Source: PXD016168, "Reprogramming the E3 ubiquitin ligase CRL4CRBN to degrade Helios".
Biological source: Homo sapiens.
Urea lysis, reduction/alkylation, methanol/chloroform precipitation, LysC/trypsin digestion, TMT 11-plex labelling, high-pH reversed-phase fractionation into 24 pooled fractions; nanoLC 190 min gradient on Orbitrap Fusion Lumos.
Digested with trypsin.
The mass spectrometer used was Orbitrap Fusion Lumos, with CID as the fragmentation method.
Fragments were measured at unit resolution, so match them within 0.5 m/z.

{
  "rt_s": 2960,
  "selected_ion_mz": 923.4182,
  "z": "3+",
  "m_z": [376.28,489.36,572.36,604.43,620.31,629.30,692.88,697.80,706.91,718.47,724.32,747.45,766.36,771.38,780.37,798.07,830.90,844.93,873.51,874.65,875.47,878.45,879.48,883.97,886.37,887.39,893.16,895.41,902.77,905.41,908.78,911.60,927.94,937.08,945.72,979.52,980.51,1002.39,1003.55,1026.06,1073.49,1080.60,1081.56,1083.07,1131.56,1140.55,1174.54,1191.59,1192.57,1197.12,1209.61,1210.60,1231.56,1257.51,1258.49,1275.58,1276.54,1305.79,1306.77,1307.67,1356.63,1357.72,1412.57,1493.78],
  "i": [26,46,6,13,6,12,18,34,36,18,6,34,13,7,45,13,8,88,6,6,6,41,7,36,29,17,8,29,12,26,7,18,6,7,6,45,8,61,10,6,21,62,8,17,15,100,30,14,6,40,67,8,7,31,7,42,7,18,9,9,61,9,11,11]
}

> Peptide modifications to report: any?
Yes, it carries a TMT 6/10/11-plex tag on the N-terminus, carbamidomethylation on C1, carbamidomethylation on C3, carbamidomethylation on C15 and a TMT 6/10/11-plex tag on K19.

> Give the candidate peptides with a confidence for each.
(tmt)-C(cam)SC(cam)SYDATTHFETTC(cam)NDIK(tmt)
Probability: 0.99

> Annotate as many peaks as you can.
- 376.28: y1
- 489.36: y2
- 604.43: y3
- 629.30: b9-H2O²⁺
- 697.80: b10-H2O²⁺
- 706.91: b10²⁺
- 718.47: y4
- 724.32: b4
- 747.45: y10²⁺
- 771.38: b11-H2O²⁺
- 780.37: b11²⁺
- 798.07: y11²⁺
- 844.93: b12²⁺
- 878.45: y5
- 879.48: y5 isotope
- 883.97: y13²⁺
- 886.37: b13-H2O²⁺
- 895.41: b13²⁺
- 937.08: b14-H2O²⁺
- 979.52: y6
- 980.51: y6 isotope
- 1002.39: b6
- 1003.55: b6 isotope
- 1026.06: b15²⁺
- 1073.49: b7
- 1080.60: y7
- 1081.56: y7 isotope
- 1083.07: b16²⁺
- 1131.56: b17-H2O²⁺
- 1140.55: b17²⁺
- 1174.54: b8
- 1191.59: y8-H2O
- 1197.12: b18²⁺
- 1209.61: y8
- 1210.60: y8 isotope
- 1257.51: b9-H2O
- 1258.49: b9-H2O isotope
- 1275.58: b9
- 1276.54: b9 isotope
- 1356.63: y9
- 1357.72: y9 isotope
- 1412.57: b10
- 1493.78: y10